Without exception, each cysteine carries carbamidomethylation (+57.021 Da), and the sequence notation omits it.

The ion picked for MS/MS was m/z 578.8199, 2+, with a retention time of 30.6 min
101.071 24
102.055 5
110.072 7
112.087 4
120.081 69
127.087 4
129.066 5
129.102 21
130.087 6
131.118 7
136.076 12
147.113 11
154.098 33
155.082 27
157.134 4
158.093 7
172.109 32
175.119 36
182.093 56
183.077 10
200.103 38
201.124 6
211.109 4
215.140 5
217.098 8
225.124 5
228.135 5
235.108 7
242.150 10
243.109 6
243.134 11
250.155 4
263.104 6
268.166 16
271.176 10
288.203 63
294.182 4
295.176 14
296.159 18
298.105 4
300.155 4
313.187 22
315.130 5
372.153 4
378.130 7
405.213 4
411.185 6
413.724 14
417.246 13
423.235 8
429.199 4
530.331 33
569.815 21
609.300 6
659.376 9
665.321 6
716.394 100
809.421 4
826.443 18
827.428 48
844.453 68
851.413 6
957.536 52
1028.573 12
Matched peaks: 175.119 = y1+, 288.203 = y2+, 417.246 = y3+, 530.331 = y4+, 659.376 = y5+, 716.394 = y6+, 844.453 = y7+, 957.536 = y8+, 1028.573 = y9+, 200.103 = b2+, 313.187 = b3+, 158.093 = y1-NH3+, 271.176 = y2-NH3+, 826.443 = y7-H2O+, 827.428 = y7-NH3+, 413.724 = y7-H2O++, 182.093 = b2-H2O+, 183.077 = b2-NH3+, 295.176 = b3-H2O+, 296.159 = b3-NH3+, 423.235 = b4-H2O+, 609.300 = b6-H2O+, 101.071 = a1+, 172.109 = a2+, 569.815 = precursor-H2O++, 215.140 = EL-CO internal, 225.124 = EL-H2O internal, 242.150 = IQ internal, 243.134 = EL internal, 300.155 = GEL internal, 315.130 = QGE internal, 429.199 = GELE internal, 102.055 = immonium E, 112.087 = immonium R-NH3
ID: QAIQGELELR
Estimated confidence: 99%
Monoisotopic mass: 1155.6248 Da; Error: +0.4 ppm; Intensity explained: 72%; Bond coverage: 9 of 9; Organism: Homo sapiens; Precursor neutral mass: 1155.625 Da; Order taken from the database: none

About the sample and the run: The sample under study is from Homo sapiens. The sample: material: ejaculated spermatozoa. Digestion of the proteins employed trypsin. Method used for fragmentation: HCD.